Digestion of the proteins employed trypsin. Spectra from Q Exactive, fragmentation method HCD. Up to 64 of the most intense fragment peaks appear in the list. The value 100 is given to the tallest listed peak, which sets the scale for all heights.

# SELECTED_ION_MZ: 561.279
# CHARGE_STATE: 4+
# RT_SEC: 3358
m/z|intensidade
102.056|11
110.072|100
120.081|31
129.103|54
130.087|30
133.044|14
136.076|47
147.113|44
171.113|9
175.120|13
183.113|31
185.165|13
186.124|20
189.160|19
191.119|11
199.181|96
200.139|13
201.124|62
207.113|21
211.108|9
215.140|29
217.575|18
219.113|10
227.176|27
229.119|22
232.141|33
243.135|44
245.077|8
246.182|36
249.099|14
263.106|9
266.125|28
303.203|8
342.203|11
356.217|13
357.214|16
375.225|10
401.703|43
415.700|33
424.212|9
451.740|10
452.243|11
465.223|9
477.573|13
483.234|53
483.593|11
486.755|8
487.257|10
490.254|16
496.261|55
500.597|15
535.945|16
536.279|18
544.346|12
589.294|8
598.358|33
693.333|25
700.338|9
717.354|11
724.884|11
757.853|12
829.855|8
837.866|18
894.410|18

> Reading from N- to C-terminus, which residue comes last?
Lysine, K.

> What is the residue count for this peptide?
Residue count: 17.

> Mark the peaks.
- 147.113: y1 +K
- 246.182: y2 +V
- 375.225: y3 +E
- 490.254: y4 +D
- 757.853: y11++
- 837.866: y12++ +C(+57.02)
- 894.410: y13++ +L
- 227.176: b2 +II
- 356.217: b3 +E
- 129.103: y1-H2O
- 130.087: y1-NH3
- 357.214: y3-H2O
- 199.181: a2
- 342.203: internal-IEV
- 102.056: Imm-E
- 110.072: Imm-H
- 133.044: Imm-C(cam)

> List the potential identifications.
IIEVLC(+57.02)K(+114.04)EHEC(+57.02)NIDEVK
Estimated confidence: high

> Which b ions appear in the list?
b2 and b3.

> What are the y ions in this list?
y1, y2, y3, y4, y11, y12 and y13.

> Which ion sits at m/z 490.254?
m/z 490.254 is labelled y4, which refers to the last 4 residues (DEVK), charge 1+.